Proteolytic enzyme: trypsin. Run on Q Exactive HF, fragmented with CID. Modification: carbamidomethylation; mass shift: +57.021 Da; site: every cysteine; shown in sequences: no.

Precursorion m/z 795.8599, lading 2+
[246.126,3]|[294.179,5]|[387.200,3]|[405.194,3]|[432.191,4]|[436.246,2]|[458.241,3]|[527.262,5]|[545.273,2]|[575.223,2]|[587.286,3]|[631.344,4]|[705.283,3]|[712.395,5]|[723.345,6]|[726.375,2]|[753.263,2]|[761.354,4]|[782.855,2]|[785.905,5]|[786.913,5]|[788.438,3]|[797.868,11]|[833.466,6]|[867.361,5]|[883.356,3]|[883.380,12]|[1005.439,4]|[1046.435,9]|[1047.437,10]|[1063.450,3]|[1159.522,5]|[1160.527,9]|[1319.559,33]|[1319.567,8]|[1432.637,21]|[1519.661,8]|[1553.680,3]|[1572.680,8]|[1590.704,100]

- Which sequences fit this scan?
  ASLCLYCHEYFK
Reliability: confident, 99%

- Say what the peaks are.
  y2 at 294.179, b4 at 432.191, b5-H2O at 527.262, b5 at 545.273, y5 at 723.345, y6 at 883.380, b8 at 1005.439, y7 at 1046.435, y7 13C at 1047.437, y8 at 1159.522, y9 at 1319.559, y10 at 1432.637, y11 at 1519.661, parent at 1590.704

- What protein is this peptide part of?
  Protein S100-A3 (S100a3, P62818), residues 80 to 91.

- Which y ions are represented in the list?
  y2, y5, y6, y7, y8, y9, y10 and y11.

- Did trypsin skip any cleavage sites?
  No missed cleavages.

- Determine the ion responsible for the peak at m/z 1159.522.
  Ion y8 is the peak at m/z 1159.522: the last 8 residues (LYCHEYFK), charge 1+.